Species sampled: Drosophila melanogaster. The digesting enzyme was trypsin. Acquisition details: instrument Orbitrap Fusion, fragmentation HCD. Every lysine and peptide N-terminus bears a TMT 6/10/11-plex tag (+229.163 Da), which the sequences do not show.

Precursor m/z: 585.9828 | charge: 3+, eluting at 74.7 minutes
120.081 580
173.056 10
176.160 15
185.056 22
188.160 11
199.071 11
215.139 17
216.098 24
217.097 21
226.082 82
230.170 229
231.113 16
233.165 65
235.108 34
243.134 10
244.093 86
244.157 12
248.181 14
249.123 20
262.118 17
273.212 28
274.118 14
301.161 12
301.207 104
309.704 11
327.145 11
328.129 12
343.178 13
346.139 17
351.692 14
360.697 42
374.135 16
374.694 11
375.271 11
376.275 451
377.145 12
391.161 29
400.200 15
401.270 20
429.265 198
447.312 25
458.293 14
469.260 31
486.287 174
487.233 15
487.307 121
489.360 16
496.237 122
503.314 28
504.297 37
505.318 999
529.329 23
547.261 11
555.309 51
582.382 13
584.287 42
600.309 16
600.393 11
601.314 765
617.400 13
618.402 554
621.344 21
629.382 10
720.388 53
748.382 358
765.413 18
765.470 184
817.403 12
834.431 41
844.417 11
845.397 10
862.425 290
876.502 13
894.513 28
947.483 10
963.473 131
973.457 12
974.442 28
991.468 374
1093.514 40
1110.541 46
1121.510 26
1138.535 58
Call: AQGDFNEFIEK
Conf.: near certain
PTMs: only the fixed ones | Molecular formula: C74[13C]8H124N16[15N]2O24 | Theoretical neutral mass: 1754.9245 Da | Error: +1.2 ppm | Backbone bonds with an ion: 10 of 10 | Taxon: Drosophila melanogaster | Measured neutral mass: 1754.927 Da | Order not fixed by the main ion series: none
Fragment matches:
immonium F 120.081
internal-GD 173.056
internal-IE-CO 215.139
internal-NE-CO 216.098
internal-NE-H2O 226.082
tag ion 230.170
internal-IE 243.134
internal-NE 244.093
y2-H2O^2 244.157
internal-FN 262.118
a1 273.212
b1 301.207
y3^2 309.704
y1 376.275
internal-DFN 377.145
internal-FNE 391.161
a2 401.270
b2 429.265
a3 458.293
b3-NH3 469.260
b3 486.287
y2-H2O 487.307
y2 505.318
b4-NH3 584.287
y3-H2O 600.393
b4 601.314
y3 618.402
a5 720.388
b5 748.382
y4 765.470
a6 834.431
b6-H2O 844.417
b6-NH3 845.397
b6 862.425
y5-H2O 876.502
y5 894.513
a7 963.473
b7-H2O 973.457
b7-NH3 974.442
b7 991.468
a8 1110.541
b8-NH3 1121.510
b8 1138.535